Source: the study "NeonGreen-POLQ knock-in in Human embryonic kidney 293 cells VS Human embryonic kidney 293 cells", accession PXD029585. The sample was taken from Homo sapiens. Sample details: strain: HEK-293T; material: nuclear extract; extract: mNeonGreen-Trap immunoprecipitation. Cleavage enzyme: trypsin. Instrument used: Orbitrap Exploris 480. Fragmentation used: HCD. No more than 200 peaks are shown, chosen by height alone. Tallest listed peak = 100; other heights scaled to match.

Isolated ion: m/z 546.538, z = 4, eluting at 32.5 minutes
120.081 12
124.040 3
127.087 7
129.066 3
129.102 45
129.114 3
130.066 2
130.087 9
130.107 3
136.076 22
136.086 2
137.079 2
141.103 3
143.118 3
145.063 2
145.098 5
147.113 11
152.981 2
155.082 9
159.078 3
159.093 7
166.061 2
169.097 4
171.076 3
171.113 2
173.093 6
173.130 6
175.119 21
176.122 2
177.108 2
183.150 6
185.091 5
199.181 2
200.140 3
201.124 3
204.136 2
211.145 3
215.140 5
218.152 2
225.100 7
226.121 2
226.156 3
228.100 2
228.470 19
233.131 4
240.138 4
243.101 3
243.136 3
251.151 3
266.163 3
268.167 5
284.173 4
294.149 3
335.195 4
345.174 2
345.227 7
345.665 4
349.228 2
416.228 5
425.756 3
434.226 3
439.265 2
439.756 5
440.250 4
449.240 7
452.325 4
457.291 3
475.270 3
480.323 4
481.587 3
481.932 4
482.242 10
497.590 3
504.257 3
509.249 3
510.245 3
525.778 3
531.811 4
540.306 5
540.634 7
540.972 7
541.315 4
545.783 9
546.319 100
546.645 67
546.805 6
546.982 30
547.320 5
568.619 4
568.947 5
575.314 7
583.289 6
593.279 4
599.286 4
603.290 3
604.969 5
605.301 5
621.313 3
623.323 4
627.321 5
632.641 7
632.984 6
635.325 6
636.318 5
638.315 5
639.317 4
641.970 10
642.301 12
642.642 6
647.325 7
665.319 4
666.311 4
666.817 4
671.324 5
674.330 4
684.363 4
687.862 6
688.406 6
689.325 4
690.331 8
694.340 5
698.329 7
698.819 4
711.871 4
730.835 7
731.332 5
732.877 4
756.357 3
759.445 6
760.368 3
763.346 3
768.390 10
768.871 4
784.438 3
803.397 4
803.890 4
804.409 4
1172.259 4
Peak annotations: y1 +K at 147.113 | y2 +H at 284.173 | y9²⁺ at 525.778 | y10²⁺ +D at 583.289 | y11²⁺ +Q at 647.325 | y16²⁺ at 803.890 | y17³⁺ +P at 568.619 | b2 +GP at 155.082 | b3 +L at 268.167 | b5 +VL at 480.323 | y1-H2O at 129.102 | y1-NH3 at 130.087 | y2-H2O at 266.163 | y6-H2O at 759.445 | y11-H2O²⁺ at 638.315 | y12-NH3²⁺ at 674.330 | b4-H2O at 349.228 | a2 at 127.087 | a5 at 452.325 | immonium R at 129.114
Top hit: GPLVLPAGGGAQDESGSRIHHK
Certainty: 0.90
Modifications: none | Backbone bonds with an ion: 9 of 21 | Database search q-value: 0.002 | Protein match: PWWP domain-containing DNA repair factor 3A (PWWP3A, Q2TAK8) | Protein positions: 188-209 | Taxon: Homo sapiens | Measured neutral mass: 2182.123 Da